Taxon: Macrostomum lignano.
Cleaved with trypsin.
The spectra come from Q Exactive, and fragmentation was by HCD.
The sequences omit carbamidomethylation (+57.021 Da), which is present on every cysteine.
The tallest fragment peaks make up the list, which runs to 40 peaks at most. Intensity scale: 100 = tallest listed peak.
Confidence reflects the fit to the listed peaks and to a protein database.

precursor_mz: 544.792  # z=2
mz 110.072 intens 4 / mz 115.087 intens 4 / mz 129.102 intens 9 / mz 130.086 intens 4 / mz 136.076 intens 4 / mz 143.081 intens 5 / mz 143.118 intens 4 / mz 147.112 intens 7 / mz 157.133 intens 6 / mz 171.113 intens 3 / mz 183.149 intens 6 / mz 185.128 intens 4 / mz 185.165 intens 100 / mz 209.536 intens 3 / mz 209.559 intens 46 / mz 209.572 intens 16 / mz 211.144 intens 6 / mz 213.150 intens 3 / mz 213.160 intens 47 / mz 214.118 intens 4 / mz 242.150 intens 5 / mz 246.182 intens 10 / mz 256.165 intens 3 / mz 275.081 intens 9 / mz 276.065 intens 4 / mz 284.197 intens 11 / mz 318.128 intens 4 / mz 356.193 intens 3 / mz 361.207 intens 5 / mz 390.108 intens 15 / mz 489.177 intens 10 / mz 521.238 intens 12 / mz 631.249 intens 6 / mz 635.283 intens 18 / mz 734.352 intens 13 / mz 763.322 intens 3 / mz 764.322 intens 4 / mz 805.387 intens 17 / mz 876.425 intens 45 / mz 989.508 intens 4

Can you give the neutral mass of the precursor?
With 1.00728 as the proton mass, (m/z − 1.00728) × 2 = 1087.569 Da.

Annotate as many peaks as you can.
y1 +K at 147.11 | y2 +V at 246.18 | y3 +D at 361.21 | y4 +C at 521.24 | y5 +N at 635.28 | y6 +V at 734.35 | y7 +A at 805.39 | y8 +A at 876.43 | y9 +L at 989.51 | b2 +VL at 213.16 | b3 +A at 284.20 | y1-H2O at 129.10 | y1-NH3 at 130.09 | a2 at 185.17 | internal AA-CO at 115.09 | internal AA at 143.08 | internal AV-CO at 143.12 | internal LA-CO at 157.13 | internal AV at 171.11 | internal LA at 185.13 | internal VN at 214.12 | internal AAV at 242.15 | internal LAA at 256.17 | internal NC at 275.08 | internal CD at 276.07 | internal AAVN at 356.19 | internal NCD at 390.11 | internal VNCD at 489.18

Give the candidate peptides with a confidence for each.
#1 VLAAVNCDVK, 0.99

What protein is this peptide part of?
Thioredoxin domain-containing protein (A0A1I8J861), residues 362 to 371; it is shared, with other genes numbering 2.